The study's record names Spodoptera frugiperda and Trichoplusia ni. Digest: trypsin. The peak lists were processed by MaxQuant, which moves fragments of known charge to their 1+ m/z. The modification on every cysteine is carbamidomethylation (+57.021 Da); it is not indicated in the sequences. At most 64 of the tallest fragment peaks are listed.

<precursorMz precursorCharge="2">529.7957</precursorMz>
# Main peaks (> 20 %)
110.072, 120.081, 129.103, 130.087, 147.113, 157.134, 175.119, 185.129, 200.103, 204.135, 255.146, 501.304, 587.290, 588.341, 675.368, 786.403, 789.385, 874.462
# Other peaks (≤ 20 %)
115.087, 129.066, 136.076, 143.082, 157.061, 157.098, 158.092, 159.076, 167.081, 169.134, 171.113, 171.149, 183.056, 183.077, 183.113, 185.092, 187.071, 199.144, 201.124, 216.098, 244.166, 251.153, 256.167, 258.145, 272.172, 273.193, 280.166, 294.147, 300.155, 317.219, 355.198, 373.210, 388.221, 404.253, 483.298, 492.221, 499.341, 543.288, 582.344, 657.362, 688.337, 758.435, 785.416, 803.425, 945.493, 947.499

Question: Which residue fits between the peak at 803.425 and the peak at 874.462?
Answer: Between the peaks lies a gap of 71.037, matching alanine (A), for which the residue mass is 71.037.

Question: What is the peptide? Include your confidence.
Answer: LAAQSSPSLGK
Chance of being right: 99%
Runners-up: none

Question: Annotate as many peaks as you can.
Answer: internal-AA-CO = 115.09, y1-H2O = 129.10, y1-NH3 = 130.09, internal-AA = 143.08, y1 = 147.11, internal-SP-CO = 157.10, a2 = 157.13, internal-SP-H2O = 167.08, internal-LG = 171.11, internal-SL-H2O = 183.11, internal-SP = 185.09, b2 = 185.13, internal-AQ = 200.10, internal-SL = 201.12, y2 = 204.14, internal-QS = 216.10, y5++ = 251.15, b3 = 256.17, internal-SLG = 258.15, y3 = 317.22, internal-PSLG = 355.20, y4 = 404.25, y5-H2O = 483.30, y5 = 501.30, y6 = 588.34, y7-H2O = 657.36, y7 = 675.37, y8-H2O = 785.42, y8-NH3 = 786.40, y8 = 803.43, y9 = 874.46, y10 = 945.49

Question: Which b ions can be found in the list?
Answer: b2 and b3.